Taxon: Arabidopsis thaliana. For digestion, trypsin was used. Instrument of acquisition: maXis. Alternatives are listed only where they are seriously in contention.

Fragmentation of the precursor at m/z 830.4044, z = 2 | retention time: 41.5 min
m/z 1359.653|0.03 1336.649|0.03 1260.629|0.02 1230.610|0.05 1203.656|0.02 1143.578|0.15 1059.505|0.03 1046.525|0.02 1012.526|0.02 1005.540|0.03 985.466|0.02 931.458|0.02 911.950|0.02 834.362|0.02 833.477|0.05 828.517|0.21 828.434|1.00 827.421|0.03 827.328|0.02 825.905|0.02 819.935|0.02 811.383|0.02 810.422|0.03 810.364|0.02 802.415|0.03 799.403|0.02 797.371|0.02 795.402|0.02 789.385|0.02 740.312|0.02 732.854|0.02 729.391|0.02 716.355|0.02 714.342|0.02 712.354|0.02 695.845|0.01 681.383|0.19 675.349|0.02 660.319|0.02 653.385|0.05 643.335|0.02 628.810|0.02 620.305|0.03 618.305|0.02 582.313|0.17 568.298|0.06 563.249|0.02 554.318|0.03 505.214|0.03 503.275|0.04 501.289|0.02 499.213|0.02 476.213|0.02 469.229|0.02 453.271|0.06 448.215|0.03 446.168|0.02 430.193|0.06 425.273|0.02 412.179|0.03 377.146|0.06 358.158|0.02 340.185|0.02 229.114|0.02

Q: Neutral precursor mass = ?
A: Using (m/z − 1.00728) × 2, the mass is 1658.794 Da.

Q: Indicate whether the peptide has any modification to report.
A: No, none.

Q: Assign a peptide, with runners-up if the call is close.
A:
1) SAAAESPSAVNHLTSAF - 99%

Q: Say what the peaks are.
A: 412.18: b5-H2O, 430.19: b5, 499.21: b6-H2O, 618.31: b13^2, 660.32: b14-NH3^2, 675.35: y6, 789.39: y7, 985.47: b11, 1046.53: y10, 1143.58: y11, 1230.61: y12, 1336.65: b14, 1359.65: y13

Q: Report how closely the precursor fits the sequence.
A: The calculated m/z is 830.4023, so the error is +2.5 ppm.

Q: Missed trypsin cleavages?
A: Zero.

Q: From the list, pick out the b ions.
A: b5, b11, b13 and b14.

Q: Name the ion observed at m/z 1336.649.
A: The identity of the m/z 1336.649 peak is b14: the first 14 residues (SAAAESPSAVNHLT), charge 1+.